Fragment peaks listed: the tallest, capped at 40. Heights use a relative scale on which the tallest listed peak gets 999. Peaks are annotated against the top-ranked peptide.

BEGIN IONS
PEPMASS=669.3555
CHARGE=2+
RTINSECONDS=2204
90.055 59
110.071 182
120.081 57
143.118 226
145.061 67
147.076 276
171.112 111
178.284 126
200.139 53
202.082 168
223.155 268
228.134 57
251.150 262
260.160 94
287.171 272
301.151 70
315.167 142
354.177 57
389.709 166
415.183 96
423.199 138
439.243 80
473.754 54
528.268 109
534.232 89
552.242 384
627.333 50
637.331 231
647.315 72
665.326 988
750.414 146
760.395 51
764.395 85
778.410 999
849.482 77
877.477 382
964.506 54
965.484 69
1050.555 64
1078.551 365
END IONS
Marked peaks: 147.076 is y1 +Q | 260.160 is y2 +L | 964.506 is b10 | 1078.551 is b11 +N | 665.326 is b7-H2O | 1050.555 is a11
What it could be:
1) APGEQTVPALNLQ - tentative, 50%
2) something unlisted - tentative, 50%

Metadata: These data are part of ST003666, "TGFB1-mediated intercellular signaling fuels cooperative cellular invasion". The biological source of the sample is Homo sapiens. The sample: material: conditioned medium; strain: follower subpopulation. The proteins were cleaved with trypsin. MS/MS on Thermo Orbitrap Fusion Lumos Tribrid, fragmentation by HCD.